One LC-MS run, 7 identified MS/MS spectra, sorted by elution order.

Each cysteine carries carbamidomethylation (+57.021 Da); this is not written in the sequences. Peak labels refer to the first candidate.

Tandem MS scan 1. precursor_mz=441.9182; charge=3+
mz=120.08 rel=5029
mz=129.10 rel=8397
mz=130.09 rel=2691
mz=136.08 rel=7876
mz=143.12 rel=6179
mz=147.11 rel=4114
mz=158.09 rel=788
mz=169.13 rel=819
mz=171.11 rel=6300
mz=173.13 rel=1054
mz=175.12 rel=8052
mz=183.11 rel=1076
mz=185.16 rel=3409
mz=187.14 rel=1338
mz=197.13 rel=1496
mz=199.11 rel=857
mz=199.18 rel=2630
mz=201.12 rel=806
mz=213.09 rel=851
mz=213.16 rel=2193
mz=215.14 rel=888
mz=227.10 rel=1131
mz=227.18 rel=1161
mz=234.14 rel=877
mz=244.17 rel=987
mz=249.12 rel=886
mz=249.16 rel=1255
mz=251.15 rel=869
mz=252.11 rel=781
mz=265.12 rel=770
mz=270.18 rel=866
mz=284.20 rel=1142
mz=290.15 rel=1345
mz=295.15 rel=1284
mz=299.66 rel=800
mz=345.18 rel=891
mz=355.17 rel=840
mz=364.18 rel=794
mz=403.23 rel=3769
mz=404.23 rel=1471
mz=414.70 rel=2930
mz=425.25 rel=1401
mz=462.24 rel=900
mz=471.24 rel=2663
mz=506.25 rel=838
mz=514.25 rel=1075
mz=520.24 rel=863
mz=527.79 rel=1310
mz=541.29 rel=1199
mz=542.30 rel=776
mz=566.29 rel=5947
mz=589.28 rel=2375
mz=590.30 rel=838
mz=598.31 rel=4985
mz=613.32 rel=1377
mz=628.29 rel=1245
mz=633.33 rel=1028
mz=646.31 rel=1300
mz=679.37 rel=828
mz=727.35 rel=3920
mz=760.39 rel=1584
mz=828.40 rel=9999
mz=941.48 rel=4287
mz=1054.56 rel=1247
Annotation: y1 +R (175.12), y3 +QT (404.23), y4 +H (541.29), y5 +G (598.31), y5(2+) (299.66), y6 +E (727.35), y6(2+) (364.18), y7 +T (828.40), y7(2+) (414.70), y8 +L (941.48), y8(2+) (471.24), y9 +L (1054.56), y9(2+) (527.79), b2 +VA (171.11), b3 +V (270.18), y1-NH3 (158.09), y6-H2O(2+) (355.17), y8-H2O(2+) (462.24), a2 (143.12), int(VL-CO) (185.16), int(LT-CO) (187.14), int(LT-H2O) (197.13), int(LL-CO) (199.18), int(VL) (213.16), int(LT) (215.14), int(LL) (227.18), int(AVL) (284.20)
Candidate: VAVLLTEGHQTR, probability 0.99
Modified residues: none; Calculated mass: 1322.7306 Da; Explained intensity: 51%; Bond coverage: 9 of 11; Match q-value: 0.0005; Order not shown by the fragments: V1-A2, Q10-T11

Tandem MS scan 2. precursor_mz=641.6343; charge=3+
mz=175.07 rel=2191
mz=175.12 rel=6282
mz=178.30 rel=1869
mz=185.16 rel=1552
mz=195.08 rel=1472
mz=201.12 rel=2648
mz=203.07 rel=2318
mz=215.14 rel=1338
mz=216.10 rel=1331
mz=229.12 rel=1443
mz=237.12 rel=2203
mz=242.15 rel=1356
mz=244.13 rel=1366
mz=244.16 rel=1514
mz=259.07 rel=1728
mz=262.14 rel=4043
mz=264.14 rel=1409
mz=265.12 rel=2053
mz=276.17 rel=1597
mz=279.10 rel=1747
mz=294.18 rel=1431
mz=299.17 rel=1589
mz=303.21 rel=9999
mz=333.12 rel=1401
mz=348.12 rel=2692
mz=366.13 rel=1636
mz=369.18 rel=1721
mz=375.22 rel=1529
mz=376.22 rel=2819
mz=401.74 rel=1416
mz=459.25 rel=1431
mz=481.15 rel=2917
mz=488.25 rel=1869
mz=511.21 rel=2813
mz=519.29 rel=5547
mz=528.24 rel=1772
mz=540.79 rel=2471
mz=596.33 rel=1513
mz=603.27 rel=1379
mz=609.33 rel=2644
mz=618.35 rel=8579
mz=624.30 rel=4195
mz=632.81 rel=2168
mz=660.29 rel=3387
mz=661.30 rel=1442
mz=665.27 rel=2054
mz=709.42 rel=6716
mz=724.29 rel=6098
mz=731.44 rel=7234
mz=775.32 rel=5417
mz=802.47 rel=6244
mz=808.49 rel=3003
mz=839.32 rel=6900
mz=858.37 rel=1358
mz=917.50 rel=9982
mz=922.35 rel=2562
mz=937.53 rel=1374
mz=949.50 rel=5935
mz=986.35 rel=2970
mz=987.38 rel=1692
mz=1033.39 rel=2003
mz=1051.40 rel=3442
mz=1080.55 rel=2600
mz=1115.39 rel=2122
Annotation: y1 +R (175.12), y2 +T (276.17), y6 (724.29), y7 +D (839.32), y8 +M[Oxidation] (986.35), y9 +E (1115.39), b7 (709.42), b8 +V (808.49), b9 +E (937.53), y4-CH4SO (488.25), y5-CH4SO (603.27), y6-CH4SO (660.29), y7-CH4SO (775.32), y8-CH4SO (922.35), y9-CH4SO (1051.40)
Candidate: IKVDGPVVEM[Oxidation]DGDEM[Oxidation]TR, probability 0.90
Modified residues: oxidation on M10 and oxidation on M15; Calculated mass: 1921.8761 Da; Explained intensity: 29%; Bond coverage: 7 of 16; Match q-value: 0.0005; Order not shown by the fragments: I1-V7, G12-M15

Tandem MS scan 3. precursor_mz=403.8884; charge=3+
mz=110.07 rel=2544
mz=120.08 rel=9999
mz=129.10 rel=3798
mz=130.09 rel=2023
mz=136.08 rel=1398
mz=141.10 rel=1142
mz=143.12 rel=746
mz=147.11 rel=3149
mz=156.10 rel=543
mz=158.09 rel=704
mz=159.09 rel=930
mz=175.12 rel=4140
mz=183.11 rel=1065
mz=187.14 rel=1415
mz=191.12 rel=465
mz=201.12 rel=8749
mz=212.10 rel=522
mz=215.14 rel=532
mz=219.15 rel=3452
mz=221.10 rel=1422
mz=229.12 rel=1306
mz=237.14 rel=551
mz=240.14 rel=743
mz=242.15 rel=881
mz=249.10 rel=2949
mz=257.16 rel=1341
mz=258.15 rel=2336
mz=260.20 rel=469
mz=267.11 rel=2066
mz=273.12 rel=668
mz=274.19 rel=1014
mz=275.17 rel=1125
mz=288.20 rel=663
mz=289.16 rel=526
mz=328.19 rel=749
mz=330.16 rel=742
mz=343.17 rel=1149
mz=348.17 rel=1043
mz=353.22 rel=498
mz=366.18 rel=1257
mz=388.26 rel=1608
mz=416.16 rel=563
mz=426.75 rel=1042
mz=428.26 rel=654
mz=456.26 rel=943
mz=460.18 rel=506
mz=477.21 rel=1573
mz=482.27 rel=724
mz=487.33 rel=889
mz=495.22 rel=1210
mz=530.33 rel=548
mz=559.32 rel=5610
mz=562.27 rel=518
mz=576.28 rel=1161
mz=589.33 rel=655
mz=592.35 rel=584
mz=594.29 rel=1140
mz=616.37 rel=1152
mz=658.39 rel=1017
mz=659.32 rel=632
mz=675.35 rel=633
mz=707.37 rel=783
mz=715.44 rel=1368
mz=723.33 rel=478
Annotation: y1 +K (147.11), y2 +Q (275.17), y3 +L (388.26), y4 +V (487.33), y5 +E (616.37), y6 +V (715.44), y7(2+) +H (426.75), b2 +DL (229.12), b4 +EH (495.22), b5 +V (594.29), b6 +E (723.33), y1-H2O (129.10), y1-NH3 (130.09), y2-H2O (257.16), y2-NH3 (258.15), y8-H2O(2+) (482.27), b4-H2O (477.21), b5-H2O (576.28), a2 (201.12), int(VEV) (328.19), int(EHV-H2O) (348.17), int(EHV) (366.18), Imm-H (110.07)
Candidate: DLEHVEVLQK, probability 0.99
Modified residues: none; Calculated mass: 1208.6401 Da; Explained intensity: 43%; Bond coverage: 8 of 9; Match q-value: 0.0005; Order not shown by the fragments: D1-L2

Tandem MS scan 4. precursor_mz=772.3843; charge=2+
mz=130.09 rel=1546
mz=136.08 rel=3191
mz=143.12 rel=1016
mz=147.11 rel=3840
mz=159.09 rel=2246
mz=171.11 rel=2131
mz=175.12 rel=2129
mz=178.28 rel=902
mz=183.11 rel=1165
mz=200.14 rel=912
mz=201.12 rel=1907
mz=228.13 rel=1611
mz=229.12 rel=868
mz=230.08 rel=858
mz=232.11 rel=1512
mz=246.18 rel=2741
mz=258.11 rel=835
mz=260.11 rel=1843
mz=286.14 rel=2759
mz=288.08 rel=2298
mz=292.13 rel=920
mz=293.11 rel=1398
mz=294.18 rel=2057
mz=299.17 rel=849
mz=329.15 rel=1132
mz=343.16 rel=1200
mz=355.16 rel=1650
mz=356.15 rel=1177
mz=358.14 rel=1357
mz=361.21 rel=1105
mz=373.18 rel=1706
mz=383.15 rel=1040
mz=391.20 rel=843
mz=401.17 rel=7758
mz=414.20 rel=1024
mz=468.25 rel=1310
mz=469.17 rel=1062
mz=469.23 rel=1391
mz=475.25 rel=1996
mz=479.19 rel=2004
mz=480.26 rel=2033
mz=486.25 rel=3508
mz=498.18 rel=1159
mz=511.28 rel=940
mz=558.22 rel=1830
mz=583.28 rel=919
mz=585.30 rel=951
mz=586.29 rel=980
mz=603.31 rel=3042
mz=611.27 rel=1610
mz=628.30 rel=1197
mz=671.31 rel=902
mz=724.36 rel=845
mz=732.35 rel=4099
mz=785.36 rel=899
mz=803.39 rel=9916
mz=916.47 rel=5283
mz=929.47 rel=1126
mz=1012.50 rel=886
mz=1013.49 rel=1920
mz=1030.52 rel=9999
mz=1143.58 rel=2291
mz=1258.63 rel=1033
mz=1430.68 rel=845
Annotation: y1 +K (147.11), y2 +V (246.18), y3 +D (361.21), y4 +N (475.25), y5 +Q (603.31), y6 +E (732.35), y7 +A (803.39), y8 +L (916.47), y9 +N (1030.52), y11 +DI (1258.63), y13 +GD (1430.68), b2 +LG (171.11), b3 +D (286.14), b4 +D (401.17), b6 +IN (628.30), y1-NH3 (130.09), y5-H2O (585.30), y9-H2O (1012.50), y9-NH3 (1013.49), b4-H2O (383.15), b6-NH3 (611.27), a2 (143.12), int(IN-CO) (200.14), int(DI-CO) (201.12), int(IN) (228.13), int(DI) (229.12), int(ND) (230.08), int(EQ) (258.11), int(GDD) (288.08), int(NLA) (299.17), int(AEQ) (329.15), int(DIN) (343.16), int(QND) (358.14)
Candidate: LGDDINLAEQNDVK, probability 0.99
Modified residues: none; Calculated mass: 1542.7526 Da; Explained intensity: 63%; Bond coverage: 13 of 13; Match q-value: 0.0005; Order not shown by the fragments: none

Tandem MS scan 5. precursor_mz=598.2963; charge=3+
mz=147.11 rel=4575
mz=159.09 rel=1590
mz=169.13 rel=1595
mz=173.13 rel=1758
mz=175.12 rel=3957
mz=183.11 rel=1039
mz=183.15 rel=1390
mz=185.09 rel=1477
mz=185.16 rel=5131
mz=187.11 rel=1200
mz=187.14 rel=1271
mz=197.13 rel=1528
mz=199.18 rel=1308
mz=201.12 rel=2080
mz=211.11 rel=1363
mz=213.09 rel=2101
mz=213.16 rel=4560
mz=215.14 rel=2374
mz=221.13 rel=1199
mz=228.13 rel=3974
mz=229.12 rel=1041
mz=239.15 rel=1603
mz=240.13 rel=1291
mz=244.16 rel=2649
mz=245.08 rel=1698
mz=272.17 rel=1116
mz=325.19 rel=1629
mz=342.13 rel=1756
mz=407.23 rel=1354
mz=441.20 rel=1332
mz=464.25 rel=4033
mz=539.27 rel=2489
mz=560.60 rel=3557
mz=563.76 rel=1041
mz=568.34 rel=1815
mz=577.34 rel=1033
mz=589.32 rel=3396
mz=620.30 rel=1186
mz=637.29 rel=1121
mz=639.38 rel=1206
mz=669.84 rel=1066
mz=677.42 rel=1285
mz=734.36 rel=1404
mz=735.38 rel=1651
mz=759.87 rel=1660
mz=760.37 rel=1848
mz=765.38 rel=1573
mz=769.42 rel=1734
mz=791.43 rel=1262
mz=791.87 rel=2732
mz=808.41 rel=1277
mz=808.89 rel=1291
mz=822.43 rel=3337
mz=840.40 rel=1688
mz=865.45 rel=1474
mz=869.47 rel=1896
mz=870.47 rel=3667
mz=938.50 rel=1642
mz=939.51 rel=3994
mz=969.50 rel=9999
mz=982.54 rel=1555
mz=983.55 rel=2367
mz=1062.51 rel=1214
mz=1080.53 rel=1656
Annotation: y1 +K (147.11), y5 (637.29), y6 +K (765.38), y9(2+) +DM[Oxidation]V (563.76), y10(2+) +I (620.30), y11(2+) +V (669.84), y12(2+) +E (734.36), y13(2+) +D (791.87), y14(2+) +P (840.40), y14(3+) (560.60), y9-CH4SO (1062.51), y13-CH4SO(2+) (759.87), a2 (183.15), y13-CH4SO(2+) isotope (760.37)
Candidate: IPDEVIDM[Oxidation]VKDEM[Oxidation]VK, probability 0.90
Modified residues: oxidation on M8 and oxidation on M13; Calculated mass: 1791.8634 Da; Explained intensity: 19%; Bond coverage: 9 of 14; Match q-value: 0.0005; Order not shown by the fragments: D7-V9, D11-V14

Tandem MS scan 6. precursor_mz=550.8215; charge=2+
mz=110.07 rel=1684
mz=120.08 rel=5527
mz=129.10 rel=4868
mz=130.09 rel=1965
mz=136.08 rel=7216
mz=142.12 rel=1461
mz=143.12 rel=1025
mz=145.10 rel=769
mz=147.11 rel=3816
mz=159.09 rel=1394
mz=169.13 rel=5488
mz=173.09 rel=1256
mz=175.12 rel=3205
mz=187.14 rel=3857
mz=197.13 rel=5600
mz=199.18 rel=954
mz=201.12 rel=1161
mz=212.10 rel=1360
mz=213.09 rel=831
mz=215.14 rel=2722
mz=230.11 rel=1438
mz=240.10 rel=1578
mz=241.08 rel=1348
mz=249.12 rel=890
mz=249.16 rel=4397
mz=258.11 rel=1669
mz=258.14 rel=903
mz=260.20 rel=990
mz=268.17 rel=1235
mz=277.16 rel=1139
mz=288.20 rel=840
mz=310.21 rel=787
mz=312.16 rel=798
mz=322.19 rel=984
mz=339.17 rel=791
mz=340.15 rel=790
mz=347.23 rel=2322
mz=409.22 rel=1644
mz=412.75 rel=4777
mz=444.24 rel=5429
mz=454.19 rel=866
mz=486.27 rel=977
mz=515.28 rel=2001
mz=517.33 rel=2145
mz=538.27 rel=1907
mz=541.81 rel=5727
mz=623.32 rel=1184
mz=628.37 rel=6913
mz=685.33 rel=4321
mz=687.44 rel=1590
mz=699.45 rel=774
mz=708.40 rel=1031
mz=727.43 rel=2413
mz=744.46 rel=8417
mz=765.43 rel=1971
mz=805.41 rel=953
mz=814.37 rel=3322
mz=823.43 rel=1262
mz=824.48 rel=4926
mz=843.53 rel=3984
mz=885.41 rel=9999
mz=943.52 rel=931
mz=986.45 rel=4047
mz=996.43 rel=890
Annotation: y1 +K (147.11), y2 +I (260.20), y3 +S (347.23), y5 +GI (517.33), y7 +GL (687.44), y8 +G (744.46), y9 +V (843.53), b2 +QE (258.11), y1-H2O (129.10), y1-NH3 (130.09), y8-NH3 (727.43), b2-H2O (240.10), b2-NH3 (241.08), b3-H2O (339.17), b3-NH3 (340.15), b5-NH3 (454.19), b7-H2O (623.32), b9-H2O (823.43), a2 (230.11), prec-H2O(2+) (541.81), int(GIS) (258.14)
Candidate: QEVGGLGISIK, probability 0.99
Modified residues: none; Calculated mass: 1099.6237 Da; Explained intensity: 31%; Bond coverage: 7 of 10; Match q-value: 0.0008; Order not shown by the fragments: Q1-E2, G5-L6, G7-I8

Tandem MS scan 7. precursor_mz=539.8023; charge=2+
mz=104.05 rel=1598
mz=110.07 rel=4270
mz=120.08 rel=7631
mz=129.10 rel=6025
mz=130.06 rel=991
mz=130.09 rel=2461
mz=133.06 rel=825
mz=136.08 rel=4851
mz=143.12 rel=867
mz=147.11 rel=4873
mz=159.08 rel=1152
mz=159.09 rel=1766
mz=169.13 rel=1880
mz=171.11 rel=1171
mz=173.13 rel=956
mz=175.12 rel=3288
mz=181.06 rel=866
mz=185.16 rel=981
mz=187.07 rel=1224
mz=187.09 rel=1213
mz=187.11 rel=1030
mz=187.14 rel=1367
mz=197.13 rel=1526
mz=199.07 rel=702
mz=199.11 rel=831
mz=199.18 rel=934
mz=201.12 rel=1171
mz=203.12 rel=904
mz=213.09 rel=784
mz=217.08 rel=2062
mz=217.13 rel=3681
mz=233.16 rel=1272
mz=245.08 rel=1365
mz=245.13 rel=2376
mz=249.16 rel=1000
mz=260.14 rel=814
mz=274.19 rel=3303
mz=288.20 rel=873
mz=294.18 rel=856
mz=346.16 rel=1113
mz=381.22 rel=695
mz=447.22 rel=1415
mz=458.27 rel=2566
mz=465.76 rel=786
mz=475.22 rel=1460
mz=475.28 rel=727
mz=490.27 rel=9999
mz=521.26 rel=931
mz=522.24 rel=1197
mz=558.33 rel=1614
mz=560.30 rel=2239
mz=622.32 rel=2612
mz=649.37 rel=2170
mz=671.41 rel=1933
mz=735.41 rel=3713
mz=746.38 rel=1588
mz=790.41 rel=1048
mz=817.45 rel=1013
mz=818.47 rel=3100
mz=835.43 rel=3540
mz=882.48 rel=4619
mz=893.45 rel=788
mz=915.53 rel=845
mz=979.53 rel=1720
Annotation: y1 +K (147.11), y5 (475.28), y6 +M[Oxidation] (622.32), y7 +I (735.41), y8 +F (882.48), y9 +P (979.53), y9(2+) (490.27), b2 +VP (197.13), y1-H2O (129.10), y1-NH3 (130.09), y6-CH4SO (558.33), y7-CH4SO (671.41), y8-CH4SO (818.47), y9-CH4SO (915.53), y9-CH4SO(2+) (458.27), a2 (169.13), Imm-M (104.05), Imm-F (120.08)
Candidate: VPFIM[Oxidation]TGGLK, probability 0.99
Modified residues: oxidation on M5; Calculated mass: 1077.5893 Da; Explained intensity: 46%; Bond coverage: 6 of 9; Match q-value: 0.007; Order not shown by the fragments: T6-L9

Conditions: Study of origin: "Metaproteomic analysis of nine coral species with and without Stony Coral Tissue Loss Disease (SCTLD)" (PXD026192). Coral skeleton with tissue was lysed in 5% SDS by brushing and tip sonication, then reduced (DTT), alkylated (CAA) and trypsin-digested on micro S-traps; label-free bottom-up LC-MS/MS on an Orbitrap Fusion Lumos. Conditions of this sample: organism: Meandrina meandrites; material: coral nubbin (tissue with skeleton). Proteins were subjected to digestion with trypsin. The instrument used was Orbitrap Fusion Lumos.